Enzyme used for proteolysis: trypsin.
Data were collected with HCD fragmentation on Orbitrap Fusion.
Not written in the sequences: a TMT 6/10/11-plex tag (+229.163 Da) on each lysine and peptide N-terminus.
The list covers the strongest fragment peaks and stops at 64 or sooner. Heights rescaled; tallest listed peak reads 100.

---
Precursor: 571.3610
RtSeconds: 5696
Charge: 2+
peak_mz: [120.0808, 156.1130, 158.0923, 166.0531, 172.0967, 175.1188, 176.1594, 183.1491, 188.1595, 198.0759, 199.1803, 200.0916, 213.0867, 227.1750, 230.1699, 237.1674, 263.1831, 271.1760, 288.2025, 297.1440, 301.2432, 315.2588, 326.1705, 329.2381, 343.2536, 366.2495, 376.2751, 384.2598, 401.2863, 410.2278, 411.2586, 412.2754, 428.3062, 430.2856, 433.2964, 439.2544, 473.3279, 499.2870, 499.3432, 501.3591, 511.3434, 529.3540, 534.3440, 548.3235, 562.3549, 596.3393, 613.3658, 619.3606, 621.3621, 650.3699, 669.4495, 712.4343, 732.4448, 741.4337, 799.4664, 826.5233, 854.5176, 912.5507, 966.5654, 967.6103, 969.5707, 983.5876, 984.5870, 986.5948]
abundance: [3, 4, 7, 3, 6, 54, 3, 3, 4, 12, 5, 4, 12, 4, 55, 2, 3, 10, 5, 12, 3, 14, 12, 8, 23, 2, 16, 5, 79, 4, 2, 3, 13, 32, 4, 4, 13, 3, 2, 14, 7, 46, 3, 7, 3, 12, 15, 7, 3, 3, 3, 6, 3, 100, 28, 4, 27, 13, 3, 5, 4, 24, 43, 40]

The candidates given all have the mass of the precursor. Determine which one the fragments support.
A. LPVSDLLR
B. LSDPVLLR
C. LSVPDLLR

C

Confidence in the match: very strong
Peak identities: {"b(5)": 741.43, "y(3)": 401.29, "whole tag": 230.17, "y(1)": 175.12, "b(3)": 529.35, "b(2)": 430.29, "y(7)": 799.47, "b(6)": 854.52, "b(1)": 343.25, "y(5)": 613.37, "a(1)": 315.26, "a(3)": 501.36, "int(PDL)": 326.17, "int(PD)": 213.09, "y(5)-NH3": 596.34, "y(2)-NH3": 271.18, "b(3)-H2O": 511.34, "y(1)-NH3": 158.09, "y(6)": 712.43, "int(LL-CO)": 199.18, "y(3)-NH3": 384.26, "y(2)": 288.20, "b(7)": 967.61, "int(PDLL)": 439.25, "int(LL)": 227.18, "a(6)": 826.52, "b(2)-H2O": 412.28, "y(4)-NH3": 499.29, "p-H2O 2+": 562.35}